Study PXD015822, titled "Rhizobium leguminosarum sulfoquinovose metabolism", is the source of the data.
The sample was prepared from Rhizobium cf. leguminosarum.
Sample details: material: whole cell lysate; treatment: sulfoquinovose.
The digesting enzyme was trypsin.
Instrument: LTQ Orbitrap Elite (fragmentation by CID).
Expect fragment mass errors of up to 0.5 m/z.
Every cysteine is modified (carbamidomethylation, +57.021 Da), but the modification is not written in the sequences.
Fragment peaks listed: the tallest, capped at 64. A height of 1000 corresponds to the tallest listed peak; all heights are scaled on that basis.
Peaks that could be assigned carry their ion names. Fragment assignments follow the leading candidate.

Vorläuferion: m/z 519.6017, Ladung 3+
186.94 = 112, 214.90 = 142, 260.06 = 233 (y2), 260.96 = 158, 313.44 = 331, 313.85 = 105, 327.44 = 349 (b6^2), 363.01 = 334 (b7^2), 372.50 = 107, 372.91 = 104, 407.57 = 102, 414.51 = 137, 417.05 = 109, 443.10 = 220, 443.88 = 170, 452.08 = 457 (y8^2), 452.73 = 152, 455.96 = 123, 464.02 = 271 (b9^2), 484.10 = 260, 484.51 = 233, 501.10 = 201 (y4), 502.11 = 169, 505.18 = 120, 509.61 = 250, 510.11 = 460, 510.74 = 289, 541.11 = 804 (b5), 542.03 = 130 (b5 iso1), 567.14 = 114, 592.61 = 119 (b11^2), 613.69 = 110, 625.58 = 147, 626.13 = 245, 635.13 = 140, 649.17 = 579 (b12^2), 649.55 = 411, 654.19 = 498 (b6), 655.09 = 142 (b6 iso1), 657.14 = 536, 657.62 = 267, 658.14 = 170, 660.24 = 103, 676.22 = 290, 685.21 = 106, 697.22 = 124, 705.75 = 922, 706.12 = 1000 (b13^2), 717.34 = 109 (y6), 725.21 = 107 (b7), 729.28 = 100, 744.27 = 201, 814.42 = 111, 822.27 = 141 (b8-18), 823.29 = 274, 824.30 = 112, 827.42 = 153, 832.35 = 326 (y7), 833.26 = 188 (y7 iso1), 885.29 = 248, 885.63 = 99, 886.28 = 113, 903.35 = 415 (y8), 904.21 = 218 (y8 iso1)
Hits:
  RGDDPIADSEQILK (0.99)
PTMs: none; Molecular formula: C65H109N19O25; Calculated monoisotopic mass: 1555.7842 Da; Mass error: -0.6 ppm; Explained intensity: 43%; Bonds covered: 9 of 13